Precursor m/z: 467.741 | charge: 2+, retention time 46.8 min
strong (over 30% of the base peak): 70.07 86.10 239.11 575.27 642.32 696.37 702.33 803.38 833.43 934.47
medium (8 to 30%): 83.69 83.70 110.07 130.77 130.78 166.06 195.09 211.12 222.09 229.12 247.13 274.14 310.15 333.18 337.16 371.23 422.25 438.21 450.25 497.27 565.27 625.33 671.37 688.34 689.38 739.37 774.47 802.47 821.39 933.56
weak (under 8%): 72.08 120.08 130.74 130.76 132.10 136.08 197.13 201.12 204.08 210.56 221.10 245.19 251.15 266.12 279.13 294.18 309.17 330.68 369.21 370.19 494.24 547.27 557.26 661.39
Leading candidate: THAGAHLDL (0.99)
Calculated monoisotopic mass: 933.4668 Da
Matched intensity: 49%
Cleavages seen: 7 of 8
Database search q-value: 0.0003
Protein match: Splicing factor 3A subunit 3 (SF3A3, Q12874)
Residues whose order the peaks leave open: G4-A5
Peak identities:
| m/z | ion |
|---|---|
| 575.27 | b6 |
| 803.38 | b8 |
| 239.11 | b2 |
| 934.47 | parent |
| 833.43 | y8 |
| 696.37 | y7 |
| 86.10 | imm(L/I) |
| 337.16 | internal HAGA |
| 110.07 | imm(H) |
| 247.13 | y2 |
| 229.12 | y2-H2O |
| 211.12 | a2 |
| 310.15 | b3 |
| 625.33 | y6 |
| 438.21 | b5 |
| 497.27 | y4 |
| 547.27 | a6 |
| 557.26 | b6-H2O |
| 279.13 | b6-H2O 2+ |
| 221.10 | b2-H2O |
| 132.10 | y1 |
| 266.12 | internal HAG |
| 251.15 | internal HL |

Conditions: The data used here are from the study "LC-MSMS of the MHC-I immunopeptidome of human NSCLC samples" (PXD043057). Derived from Homo sapiens. Recorded for this sample: material: lung tumor tissue; clinical group: non-small cell lung carcinoma; extract: MHC class I immunoprecipitation (W6/32), eluted peptides. No protease step here; the peptides were measured undigested. These spectra were measured on orbitrap.